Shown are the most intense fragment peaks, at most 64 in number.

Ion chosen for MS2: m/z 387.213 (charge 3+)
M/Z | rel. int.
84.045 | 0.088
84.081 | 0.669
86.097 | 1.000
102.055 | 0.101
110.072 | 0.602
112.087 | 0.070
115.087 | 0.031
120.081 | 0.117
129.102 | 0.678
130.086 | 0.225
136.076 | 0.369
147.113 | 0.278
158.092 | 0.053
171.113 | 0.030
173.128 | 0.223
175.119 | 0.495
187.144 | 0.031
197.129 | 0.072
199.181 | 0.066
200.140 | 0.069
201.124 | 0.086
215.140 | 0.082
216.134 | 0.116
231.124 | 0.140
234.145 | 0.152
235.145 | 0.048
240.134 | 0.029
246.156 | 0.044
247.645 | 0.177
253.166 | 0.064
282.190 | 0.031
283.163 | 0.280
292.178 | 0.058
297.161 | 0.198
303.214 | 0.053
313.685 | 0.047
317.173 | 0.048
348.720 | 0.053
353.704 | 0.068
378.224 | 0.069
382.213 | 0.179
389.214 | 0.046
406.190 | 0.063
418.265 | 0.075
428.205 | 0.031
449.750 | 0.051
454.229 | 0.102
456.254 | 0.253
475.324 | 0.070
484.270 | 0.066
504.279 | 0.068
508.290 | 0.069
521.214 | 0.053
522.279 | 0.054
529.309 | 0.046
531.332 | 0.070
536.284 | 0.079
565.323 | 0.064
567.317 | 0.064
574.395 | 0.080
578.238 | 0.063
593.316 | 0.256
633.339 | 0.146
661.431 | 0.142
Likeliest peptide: RELGHLGYSK
Match confidence: 99%
Next best: nothing close
Mods: none; Calculated monoisotopic mass: 1158.6146 Da; Matched intensity: 60%; Bonds covered: 6 of 9; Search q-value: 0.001; From protein: Cytochrome b-c1 complex subunit 8 (DPMN_114563, A0A9D4KL70); Residues: 35-44; Species: Dreissena polymorpha; Measured neutral mass: 1158.617 Da; Termini: one end was not made by the enzyme
Peak labels:
84.045: E-H2O immonium
84.081: K-NH3 immonium
86.097: L/I immonium
102.055: E immonium
110.072: H immonium
112.087: R-NH3 immonium
129.102: y1-H2O
130.086: y1-NH3
136.076: Y immonium
147.113: y1
171.113: int LG
216.134: y2-H2O
234.145: y2
297.161: b5++
353.704: b6++
382.213: b7++
454.229: y4
456.254: b4
565.323: a5
567.317: y5
593.316: b5

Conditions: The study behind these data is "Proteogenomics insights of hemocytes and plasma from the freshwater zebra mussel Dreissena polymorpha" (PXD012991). Organism: Dreissena polymorpha. Peptides were generated by digestion with trypsin. Source instrument: Q Exactive.